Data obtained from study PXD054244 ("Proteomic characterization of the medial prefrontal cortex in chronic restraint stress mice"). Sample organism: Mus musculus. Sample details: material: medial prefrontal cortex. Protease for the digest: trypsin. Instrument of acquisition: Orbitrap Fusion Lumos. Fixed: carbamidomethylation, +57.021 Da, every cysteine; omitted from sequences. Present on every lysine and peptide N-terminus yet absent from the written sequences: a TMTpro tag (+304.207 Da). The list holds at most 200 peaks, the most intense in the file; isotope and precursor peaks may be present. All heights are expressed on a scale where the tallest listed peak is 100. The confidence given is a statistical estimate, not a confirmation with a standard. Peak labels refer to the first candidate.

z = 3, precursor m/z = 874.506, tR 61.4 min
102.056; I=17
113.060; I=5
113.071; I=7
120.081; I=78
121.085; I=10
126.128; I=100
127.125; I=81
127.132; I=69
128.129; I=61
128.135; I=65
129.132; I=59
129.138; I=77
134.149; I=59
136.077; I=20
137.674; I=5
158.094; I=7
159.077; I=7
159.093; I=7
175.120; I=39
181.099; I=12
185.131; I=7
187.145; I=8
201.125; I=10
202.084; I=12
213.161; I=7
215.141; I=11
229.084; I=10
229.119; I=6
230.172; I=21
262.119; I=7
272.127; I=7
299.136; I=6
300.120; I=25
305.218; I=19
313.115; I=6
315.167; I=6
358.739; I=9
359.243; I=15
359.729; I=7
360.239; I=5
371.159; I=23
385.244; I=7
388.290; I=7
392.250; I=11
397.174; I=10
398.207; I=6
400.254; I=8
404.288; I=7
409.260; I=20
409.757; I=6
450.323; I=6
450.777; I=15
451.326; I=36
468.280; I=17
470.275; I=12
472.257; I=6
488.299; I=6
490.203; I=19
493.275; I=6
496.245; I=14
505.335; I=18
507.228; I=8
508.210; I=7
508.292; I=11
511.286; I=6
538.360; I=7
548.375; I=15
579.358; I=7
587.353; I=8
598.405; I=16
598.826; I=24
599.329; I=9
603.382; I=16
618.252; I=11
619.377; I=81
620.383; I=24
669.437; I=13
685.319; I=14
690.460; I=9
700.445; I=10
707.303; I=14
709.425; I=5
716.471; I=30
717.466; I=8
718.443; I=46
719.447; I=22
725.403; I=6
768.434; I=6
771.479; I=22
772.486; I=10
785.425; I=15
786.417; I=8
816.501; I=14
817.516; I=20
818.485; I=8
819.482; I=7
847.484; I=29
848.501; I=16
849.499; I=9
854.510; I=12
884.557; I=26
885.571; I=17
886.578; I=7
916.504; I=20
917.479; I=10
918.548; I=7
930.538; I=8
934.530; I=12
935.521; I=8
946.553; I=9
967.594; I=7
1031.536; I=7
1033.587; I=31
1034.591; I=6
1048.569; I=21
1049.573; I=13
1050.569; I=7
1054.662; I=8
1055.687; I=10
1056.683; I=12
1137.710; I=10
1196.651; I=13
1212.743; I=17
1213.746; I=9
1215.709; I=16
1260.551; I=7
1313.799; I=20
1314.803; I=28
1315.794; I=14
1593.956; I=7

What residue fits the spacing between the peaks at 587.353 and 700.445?
The step is 113.092; leucine or isoleucine (L/I) has residue mass 113.084 and matches it.

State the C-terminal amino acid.
The residue is arginine (R).

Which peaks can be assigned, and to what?
* 102.056 = imm(E)
* 120.081 = imm(F)
* 121.085 = imm(F) 13C
* 126.128 = tag reporter
* 127.125 = tag reporter
* 127.132 = tag reporter
* 128.129 = tag reporter
* 128.135 = tag reporter
* 129.132 = tag reporter
* 129.138 = tag reporter
* 134.149 = tag reporter
* 158.094 = y1-17
* 175.120 = y1
* 305.218 = tag ion
* 359.243 = y3
* 392.250 = b1
* 470.275 = y4-18
* 505.335 = b2
* 587.353 = y5
* 619.377 = b3
* 620.383 = b3 13C
* 700.445 = y6
* 718.443 = b4
* 719.447 = b4 13C
* 771.479 = y7
* 772.486 = y7 13C
* 847.484 = b5
* 884.557 = y8
* 916.504 = b6-18
* 917.479 = b6-17
* 934.530 = b6
* 1031.536 = b7-17
* 1048.569 = b7
* 1049.573 = b7 13C
* 1050.569 = b7 13C2
* 1054.662 = y10
* 1137.710 = y11-18
* 1212.743 = y12
* 1213.746 = y12 13C
* 1313.799 = y13
* 1314.803 = y13 13C

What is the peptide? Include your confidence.
SLNVESNFITGTGILALVEALR (almost certain)